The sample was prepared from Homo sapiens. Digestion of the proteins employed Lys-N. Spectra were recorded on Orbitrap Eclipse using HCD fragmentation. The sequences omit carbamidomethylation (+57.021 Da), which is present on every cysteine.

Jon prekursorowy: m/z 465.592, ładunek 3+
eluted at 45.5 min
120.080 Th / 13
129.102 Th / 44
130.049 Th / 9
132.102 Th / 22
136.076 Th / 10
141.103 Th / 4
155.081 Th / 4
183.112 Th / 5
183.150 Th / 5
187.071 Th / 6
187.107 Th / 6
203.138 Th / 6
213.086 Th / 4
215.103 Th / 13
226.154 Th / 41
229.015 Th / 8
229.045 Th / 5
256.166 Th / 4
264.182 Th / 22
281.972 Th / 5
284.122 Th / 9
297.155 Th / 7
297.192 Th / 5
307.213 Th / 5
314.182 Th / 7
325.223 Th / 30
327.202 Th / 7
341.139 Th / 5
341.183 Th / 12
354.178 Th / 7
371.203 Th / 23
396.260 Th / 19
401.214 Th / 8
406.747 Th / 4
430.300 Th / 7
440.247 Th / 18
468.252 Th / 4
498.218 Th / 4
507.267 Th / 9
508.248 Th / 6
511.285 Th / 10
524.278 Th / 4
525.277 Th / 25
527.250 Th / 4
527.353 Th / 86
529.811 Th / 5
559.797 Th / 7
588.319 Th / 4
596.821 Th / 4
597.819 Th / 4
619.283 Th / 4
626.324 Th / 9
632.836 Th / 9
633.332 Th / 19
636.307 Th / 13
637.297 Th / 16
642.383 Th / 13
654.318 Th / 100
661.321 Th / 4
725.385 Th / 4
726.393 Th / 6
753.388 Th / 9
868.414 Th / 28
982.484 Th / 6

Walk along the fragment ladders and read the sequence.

The precursor at m/z 465.592 with charge 3+ has a neutral mass of 1393.754 Da.

y ladder (C-terminus first), start = water + proton (19.018):
y1 132.102: +113.084 = L/I
y2 203.138: +71.036 = A
y4 430.300: +227.162 = maybe K + V; order not shown
y5 527.353: +97.053 = P
y6 642.383: +115.030 = D
Delta (MH+ - last y): 752.38 = a gap (residues unknown)

The b series is read from the N-terminus and starts from a proton (1.007):
b 314.182: +313.175 = a gap (residues unknown)
b 371.203: +57.021 = G
b 468.252: +97.049 = P
b 525.277: +57.025 = G
b 654.318: +129.041 = E
b 753.388: +99.070 = V
b 868.414: +115.026 = D

Sequence with mass gaps: [313.175 Da]GPGEVDP[227.162 Da]AL. Leu and Ile weigh the same, so both are written L.

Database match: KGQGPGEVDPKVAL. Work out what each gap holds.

Gap 313.175 -> KGQ (313.175)
Gap 227.162 -> KV (227.163)
Whole peptide: calculated 1393.757 Da, measured 1393.754.

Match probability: 99%
Identified fragments: 132.102 [y1], 155.081 [internal GP], 187.071 [internal GE], 187.107 [internal VD-28], 203.138 [y2], 213.086 [internal DP], 215.103 [internal VD], 226.154 [internal PK], 264.182 [y5^2], 284.122 [internal PGE], 297.155 [b3-17], 314.182 [b3], 325.223 [internal PKV], 341.183 [internal DPK], 354.178 [b4-17], 371.203 [b4], 396.260 [internal PKVA], 430.300 [y4], 440.247 [internal VDPK], 468.252 [b5], 498.218 [internal PGEVD], 507.267 [b6-18], 508.248 [b6-17], 525.277 [b6], 527.353 [y5], 596.821 [b12^2], 626.324 [a7], 636.307 [b7-18], 637.297 [b7-17], 642.383 [y6], 654.318 [b7], 753.388 [b8], 868.414 [b9]